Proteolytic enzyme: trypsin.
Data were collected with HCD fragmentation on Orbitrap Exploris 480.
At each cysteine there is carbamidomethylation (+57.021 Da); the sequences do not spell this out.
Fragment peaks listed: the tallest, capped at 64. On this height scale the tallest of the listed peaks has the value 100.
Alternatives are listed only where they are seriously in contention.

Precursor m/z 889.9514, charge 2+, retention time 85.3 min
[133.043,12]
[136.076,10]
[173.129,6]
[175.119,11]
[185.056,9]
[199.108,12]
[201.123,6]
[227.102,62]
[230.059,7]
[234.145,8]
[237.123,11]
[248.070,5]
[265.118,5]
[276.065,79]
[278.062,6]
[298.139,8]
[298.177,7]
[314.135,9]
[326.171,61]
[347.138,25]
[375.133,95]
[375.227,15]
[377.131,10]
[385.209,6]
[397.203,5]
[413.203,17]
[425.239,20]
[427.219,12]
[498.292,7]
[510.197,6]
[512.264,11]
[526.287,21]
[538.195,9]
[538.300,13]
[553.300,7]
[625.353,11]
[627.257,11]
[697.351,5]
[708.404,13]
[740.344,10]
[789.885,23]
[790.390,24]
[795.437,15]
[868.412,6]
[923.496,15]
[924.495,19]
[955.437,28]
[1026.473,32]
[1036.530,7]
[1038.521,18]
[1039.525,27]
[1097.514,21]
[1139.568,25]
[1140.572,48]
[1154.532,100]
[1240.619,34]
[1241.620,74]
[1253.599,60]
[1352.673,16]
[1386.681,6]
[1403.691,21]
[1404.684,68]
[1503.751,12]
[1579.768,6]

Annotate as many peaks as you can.
234.15 is y2 +SK; 397.20 is y3 +Y; 627.26 is y5 +DD; 740.34 is y6 +I; 868.41 is y7 +Q; 955.44 is y8 +S; 1026.47 is y9 +A; 1097.51 is y10 +A; 1154.53 is y11 +G; 1253.60 is y12 +V; 1352.67 is y13 +V; 789.89 is y15++ +PE; 201.12 is b2 +IS; 298.18 is b3 +P; 427.22 is b4 +E; 526.29 is b5 +V; 625.35 is b6 +V; 173.13 is a2; 498.29 is a5; 314.14 is int SPE; 326.17 is int PEV; 385.21 is int EVVG; 413.20 is int SPEV; 425.24 is int PEVV; 553.30 is int PEVVGA; 136.08 is imm. Y; 790.39 is y15++ M+1

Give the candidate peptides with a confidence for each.
  ISPEVVGAASQIDDYSK 90%
Likely interfering peptide: CDVYTTDQSGLYSLR [z=2] - 175.12 is y1; 276.07 is b2; 375.13 is b3; 538.20 is b4; 538.30 is y4; 708.40 is y6; 795.44 is y7; 923.50 is y8; 1038.52 is y9; 1139.57 is y10; 1240.62 is y11